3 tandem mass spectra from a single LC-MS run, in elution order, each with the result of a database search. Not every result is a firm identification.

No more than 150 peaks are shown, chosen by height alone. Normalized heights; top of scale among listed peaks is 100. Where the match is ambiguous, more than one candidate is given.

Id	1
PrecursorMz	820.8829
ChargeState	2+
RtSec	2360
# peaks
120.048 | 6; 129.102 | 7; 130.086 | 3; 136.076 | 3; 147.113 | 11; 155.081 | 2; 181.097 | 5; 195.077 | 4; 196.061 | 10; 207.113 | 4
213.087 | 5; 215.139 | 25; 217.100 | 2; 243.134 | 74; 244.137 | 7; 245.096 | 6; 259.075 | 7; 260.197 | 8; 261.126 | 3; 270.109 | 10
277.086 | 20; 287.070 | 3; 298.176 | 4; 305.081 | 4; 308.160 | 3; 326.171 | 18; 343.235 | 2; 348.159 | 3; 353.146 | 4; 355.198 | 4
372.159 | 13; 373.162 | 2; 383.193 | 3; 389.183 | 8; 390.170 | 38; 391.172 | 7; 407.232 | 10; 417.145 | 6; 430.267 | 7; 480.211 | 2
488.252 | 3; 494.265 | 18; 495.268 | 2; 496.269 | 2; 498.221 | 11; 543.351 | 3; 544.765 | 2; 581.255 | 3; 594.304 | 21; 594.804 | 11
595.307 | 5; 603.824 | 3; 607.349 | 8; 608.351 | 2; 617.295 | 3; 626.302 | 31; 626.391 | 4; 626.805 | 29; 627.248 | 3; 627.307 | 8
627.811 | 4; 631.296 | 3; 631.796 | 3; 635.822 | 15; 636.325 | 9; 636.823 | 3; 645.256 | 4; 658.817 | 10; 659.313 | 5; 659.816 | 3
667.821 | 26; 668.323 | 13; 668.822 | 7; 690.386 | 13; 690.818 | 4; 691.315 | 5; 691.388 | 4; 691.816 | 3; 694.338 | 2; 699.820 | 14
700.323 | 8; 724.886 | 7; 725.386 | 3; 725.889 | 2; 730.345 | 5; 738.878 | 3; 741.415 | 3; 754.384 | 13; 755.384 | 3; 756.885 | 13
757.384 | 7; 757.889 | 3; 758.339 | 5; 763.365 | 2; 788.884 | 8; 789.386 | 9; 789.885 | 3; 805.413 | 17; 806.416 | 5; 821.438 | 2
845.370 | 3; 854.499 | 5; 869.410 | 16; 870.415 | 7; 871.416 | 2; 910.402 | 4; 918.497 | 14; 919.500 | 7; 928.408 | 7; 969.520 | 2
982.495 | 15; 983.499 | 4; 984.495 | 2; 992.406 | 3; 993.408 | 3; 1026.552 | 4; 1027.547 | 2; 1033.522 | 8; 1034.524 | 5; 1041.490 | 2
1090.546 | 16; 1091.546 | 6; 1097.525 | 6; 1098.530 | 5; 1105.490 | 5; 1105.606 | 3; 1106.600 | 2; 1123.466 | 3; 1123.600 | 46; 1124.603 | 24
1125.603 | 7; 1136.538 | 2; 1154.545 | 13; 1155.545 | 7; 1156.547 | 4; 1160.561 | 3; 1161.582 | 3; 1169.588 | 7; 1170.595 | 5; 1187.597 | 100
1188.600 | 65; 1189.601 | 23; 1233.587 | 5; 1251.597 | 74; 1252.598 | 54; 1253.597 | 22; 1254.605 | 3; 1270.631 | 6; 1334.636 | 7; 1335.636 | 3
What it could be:
  IEM(+15.99)PGDLDMLSM(+31.99)IK | 45%
  IEM(+15.99)PGDLDM(+31.99)LSMIK | 40%
Fragment ions, taking the likeliest candidate: 129.102 y1-H2O, 130.086 y1-NH3, 147.113 y1, 215.139 a2, 243.134 b2, 244.137 b2 iso1, 260.197 y2, 270.109 internal-PGD, 326.171 b3-CH4SO, 372.159 b3-H2O, 373.162 b3-H2O iso1, 383.193 internal-PGDL, 390.170 b3, 391.172 b3 iso1, 417.145 internal-M(+15.99)PGD, 498.221 internal-PGDLD, 617.295 y11-H2O++, 626.302 y11++, 626.805 y11++ iso1, 627.307 y11++ iso2, 627.811 y11++ iso3, 667.821 y12-CH4SO++, 668.323 y12-CH4SO++ iso1, 668.822 y12-CH4SO++ iso2, 690.818 y12-H2O++, 691.315 y12-H2O++ iso1, 691.816 y12-H2O++ iso2, 699.820 y12++, 700.323 y12++ iso1, 754.384 y6, 755.384 y6 iso1, 788.884 precursor-CH4SO++, 789.386 precursor-CH4SO++ iso1, 789.885 precursor-CH4SO++ iso2, 869.410 y7, 870.415 y7 iso1, 871.416 y7 iso2, 982.495 y8, 983.499 y8 iso1, 984.495 y8 iso2, 1097.525 y9, 1098.530 y9 iso1, 1136.538 y10-H2O, 1154.545 y10, 1155.545 y10 iso1, 1156.547 y10 iso2, 1233.587 y11-H2O, 1251.597 y11, 1252.598 y11 iso1, 1253.597 y11 iso2, 1254.605 y11 iso3, 1334.636 y12-CH4SO, 1335.636 y12-CH4SO iso1

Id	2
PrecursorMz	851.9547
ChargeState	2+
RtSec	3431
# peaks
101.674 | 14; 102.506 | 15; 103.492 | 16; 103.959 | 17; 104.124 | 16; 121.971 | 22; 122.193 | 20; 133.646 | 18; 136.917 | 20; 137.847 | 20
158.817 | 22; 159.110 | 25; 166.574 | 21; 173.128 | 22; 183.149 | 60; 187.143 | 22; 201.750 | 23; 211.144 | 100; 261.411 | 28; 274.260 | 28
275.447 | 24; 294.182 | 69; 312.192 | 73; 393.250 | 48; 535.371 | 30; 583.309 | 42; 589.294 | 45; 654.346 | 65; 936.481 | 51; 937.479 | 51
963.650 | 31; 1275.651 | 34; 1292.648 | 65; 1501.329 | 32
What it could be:
  (+26.02)-IATVGDAIAYIQENAK | 40%
Fragment ions: 183.149 a2, 211.144 b2, 294.182 b3-H2O, 312.192 b3, 393.250 b4-H2O, 583.309 b6, 589.294 y5, 654.346 b7, 936.481 y8, 937.479 y8 iso1, 1292.648 y12

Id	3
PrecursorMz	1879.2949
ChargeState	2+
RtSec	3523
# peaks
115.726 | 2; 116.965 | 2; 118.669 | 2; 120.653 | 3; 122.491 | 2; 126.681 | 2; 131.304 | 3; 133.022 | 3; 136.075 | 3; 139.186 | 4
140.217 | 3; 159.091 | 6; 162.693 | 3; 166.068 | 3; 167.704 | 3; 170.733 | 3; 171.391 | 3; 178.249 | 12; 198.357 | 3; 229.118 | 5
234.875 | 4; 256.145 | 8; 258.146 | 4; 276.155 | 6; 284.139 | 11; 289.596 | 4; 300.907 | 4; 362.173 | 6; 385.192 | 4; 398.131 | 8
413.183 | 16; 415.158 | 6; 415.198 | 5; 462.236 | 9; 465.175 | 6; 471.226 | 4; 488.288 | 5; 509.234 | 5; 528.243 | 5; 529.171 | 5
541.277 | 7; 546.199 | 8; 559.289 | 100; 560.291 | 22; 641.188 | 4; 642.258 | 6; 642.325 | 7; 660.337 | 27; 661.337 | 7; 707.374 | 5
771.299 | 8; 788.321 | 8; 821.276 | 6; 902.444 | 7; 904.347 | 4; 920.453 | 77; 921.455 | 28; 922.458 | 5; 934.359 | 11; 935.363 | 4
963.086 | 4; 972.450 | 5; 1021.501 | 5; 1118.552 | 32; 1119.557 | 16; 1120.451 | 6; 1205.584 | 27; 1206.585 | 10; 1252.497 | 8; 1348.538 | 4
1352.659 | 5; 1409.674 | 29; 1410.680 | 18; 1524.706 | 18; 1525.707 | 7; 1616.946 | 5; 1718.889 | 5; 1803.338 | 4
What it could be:
  IDNQGMEYWDLMDGGEYTNN(+0.98)GFSPTPYTPWEK selected as M+1 | 90%
PTMs: deamidation on N20; Backbone bonds with an ion: 15 of 31
Fragment ions: 136.075 immonium Y, 159.091 immonium W, 229.118 b2, 256.145 internal-PW-CO, 258.146 y2-H2O, 276.155 y2, 284.139 internal-PW, 362.173 internal-TPY, 413.183 internal-PWE, 415.158 internal-DNQG, 415.198 internal-WDL, 462.236 y3, 465.175 internal-YWD, 528.243 b5, 541.277 y4-H2O, 559.289 y4, 560.291 y4 iso1, 642.258 b6-NH3, 642.325 y5-H2O, 660.337 y5, 661.337 y5 iso1, 771.299 b7-NH3, 788.321 b7, 902.444 y7-H2O, 920.453 y7, 921.455 y7 iso1, 922.458 y7 iso2, 934.359 b8-NH3, 935.363 b8-NH3 iso1, 1021.501 y8, 1118.552 y9, 1119.557 y9 iso1, 1120.451 b9-NH3, 1205.584 y10, 1206.585 y10 iso1, 1252.497 b10, 1352.659 y11, 1409.674 y12, 1410.680 y12 iso1, 1524.706 y13, 1525.707 y13 iso1

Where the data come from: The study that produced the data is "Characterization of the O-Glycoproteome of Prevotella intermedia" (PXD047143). The sample was prepared from Prevotella intermedia ATCC 25611 = DSM 20706. Sample conditions: strain: ATCC 25611. Protein digestion was performed with trypsin. The mass spectrometer was Orbitrap Fusion Lumos.